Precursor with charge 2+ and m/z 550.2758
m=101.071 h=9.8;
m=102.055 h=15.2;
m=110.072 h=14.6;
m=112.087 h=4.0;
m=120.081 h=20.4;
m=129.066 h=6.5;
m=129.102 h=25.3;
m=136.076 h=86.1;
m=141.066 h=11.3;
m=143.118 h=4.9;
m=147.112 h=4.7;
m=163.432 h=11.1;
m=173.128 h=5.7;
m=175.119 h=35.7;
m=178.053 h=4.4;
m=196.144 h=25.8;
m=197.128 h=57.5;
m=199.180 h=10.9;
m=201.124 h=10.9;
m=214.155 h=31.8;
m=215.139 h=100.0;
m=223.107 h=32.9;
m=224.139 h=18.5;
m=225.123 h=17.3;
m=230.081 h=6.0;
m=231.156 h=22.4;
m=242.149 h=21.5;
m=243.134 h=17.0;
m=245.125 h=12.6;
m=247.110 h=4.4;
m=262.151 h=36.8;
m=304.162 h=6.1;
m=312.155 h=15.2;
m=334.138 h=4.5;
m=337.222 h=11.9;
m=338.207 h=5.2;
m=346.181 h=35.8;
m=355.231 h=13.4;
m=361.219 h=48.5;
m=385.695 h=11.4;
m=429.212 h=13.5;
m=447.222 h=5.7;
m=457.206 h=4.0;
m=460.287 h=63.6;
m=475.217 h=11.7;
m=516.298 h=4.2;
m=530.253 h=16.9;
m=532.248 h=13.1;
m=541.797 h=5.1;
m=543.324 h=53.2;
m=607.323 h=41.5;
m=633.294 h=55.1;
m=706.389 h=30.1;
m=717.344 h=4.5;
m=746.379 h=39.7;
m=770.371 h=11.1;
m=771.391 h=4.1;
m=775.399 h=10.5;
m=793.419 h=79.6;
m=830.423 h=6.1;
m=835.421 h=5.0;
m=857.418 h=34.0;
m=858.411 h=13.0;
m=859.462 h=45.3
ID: ELSYM(ox)VVSR - secure
Elemental formula: C47H78N12O16S | Calculated mass: 1098.5379 Da | Matched intensity: 56% | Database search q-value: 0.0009 | Precursor neutral mass: 1098.537 Da
What each peak is: 102.055 = a1, 112.087 = R-NH3 immonium, 136.076 = Y immonium, 173.128 = internal LS-CO, 175.119 = y1, 201.124 = internal LS, 215.139 = a2, 225.123 = b2-H2O, 243.134 = b2, 245.125 = y2-NH3, 247.110 = internal M(ox)V, 262.151 = y2, 304.162 = y5++, 312.155 = b3-H2O, 346.181 = internal M(ox)VV, 361.219 = y3, 385.695 = y6++, 429.212 = y7++, 460.287 = y4, 475.217 = b4-H2O, 543.324 = y5-CH4SO, 607.323 = y5, 706.389 = y6-CH4SO, 793.419 = y7-CH4SO, 857.418 = y7

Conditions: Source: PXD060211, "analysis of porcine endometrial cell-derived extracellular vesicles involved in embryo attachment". Taxonomy: Sus scrofa domesticus. Recorded for this sample: strain: primary endometrial cells; material: extracellular vesicles from cell culture medium; medium: DMEM without fetal bovine serum. The digest was prepared with trypsin. These spectra were measured on Q Exactive.